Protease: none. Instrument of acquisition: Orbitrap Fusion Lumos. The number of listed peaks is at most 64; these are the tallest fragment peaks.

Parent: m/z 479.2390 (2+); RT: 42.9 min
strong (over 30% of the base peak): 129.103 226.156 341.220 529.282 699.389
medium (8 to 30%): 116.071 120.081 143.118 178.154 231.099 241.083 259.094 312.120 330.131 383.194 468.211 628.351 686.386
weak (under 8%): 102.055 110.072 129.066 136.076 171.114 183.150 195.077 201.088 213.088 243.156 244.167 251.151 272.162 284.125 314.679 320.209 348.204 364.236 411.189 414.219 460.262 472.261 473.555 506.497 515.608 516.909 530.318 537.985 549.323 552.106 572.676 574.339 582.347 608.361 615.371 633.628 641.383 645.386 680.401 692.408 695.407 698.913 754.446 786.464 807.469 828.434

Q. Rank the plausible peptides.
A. EEAVGMPKP [0.99]

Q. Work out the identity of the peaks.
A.
a1: 102.055
y1: 116.071
int(AV-28): 143.118
int(AV): 171.114
int(EA): 201.088
y2-18: 226.156
a2: 231.099
b2-18: 241.083
y2: 244.167
b2: 259.094
b3-18: 312.120
y6(2+): 314.679
b3: 330.131
y3: 341.220
b4-18: 411.189
int(GMPK): 414.219
b5-18: 468.211
y4: 472.261
y5: 529.282
y6: 628.351
y7: 699.389
y8: 828.434

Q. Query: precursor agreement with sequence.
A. We calculate m/z 479.2391, so the error is -0.3 ppm.

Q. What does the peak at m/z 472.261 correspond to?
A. Ion y4 is the peak at m/z 472.261: the last 4 residues (MPKP), charge 1+.